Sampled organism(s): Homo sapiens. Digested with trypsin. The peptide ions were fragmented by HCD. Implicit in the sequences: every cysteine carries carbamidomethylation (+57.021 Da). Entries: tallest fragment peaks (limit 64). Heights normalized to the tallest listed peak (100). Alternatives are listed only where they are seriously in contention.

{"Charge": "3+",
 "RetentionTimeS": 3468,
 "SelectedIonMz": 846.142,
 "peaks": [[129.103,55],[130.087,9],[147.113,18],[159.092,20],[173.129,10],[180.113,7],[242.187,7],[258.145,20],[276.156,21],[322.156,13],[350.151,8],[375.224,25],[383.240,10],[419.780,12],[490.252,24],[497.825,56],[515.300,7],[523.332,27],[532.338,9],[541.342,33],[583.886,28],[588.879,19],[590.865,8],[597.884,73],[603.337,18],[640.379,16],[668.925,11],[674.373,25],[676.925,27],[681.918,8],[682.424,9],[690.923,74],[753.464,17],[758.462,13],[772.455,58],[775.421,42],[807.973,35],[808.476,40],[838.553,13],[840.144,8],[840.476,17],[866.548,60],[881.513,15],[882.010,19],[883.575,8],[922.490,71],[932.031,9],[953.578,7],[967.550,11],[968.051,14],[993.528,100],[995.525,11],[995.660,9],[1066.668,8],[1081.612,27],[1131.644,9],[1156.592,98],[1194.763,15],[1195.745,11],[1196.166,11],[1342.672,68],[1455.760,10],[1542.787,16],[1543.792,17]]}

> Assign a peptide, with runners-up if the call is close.
(+42.01)-ALRKELLKSIWYAFTALDVEK
Match confidence: confident

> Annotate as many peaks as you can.
129.10 [y1-H2O], 130.09 [y1-NH3], 147.11 [y1], 159.09 [imm W], 242.19 [int LK], 258.15 [y2-H2O], 276.16 [y2], 322.16 [int WY-CO], 350.15 [int WY], 375.22 [y3], 383.24 [b3], 490.25 [y4], 497.83 [b8++], 515.30 [int KSIW], 532.34 [b9-H2O++], 541.34 [b9++], 588.88 [b10-H2O++], 597.88 [b10++], 603.34 [y5], 640.38 [b5], 674.37 [y6], 681.92 [b11-H2O++], 682.42 [b11-H2O++ isotope], 690.92 [b11++], 753.46 [b6], 772.46 [b12++], 775.42 [y7], 807.97 [b13++], 808.48 [b13++ isotope], 838.55 [a7], 840.14 [prec-H2O+++], 840.48 [prec-NH3+++], 866.55 [b7], 881.51 [b14++], 882.01 [b14++ isotope], 922.49 [y8], 932.03 [b15++], 967.55 [b16++], 968.05 [b16++ isotope], 993.53 [y9], 1081.61 [b18++], 1156.59 [y10], 1194.76 [b10], 1342.67 [y11], 1455.76 [y12], 1542.79 [y13], 1543.79 [y13 isotope]

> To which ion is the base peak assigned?
m/z 993.528: y9, the last 9 residues (AFTALDVEK), charge 1+.

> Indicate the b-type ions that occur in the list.
b3, b5, b6, b7, b8, b9, b10, b11, b12, b13, b14, b15, b16 and b18.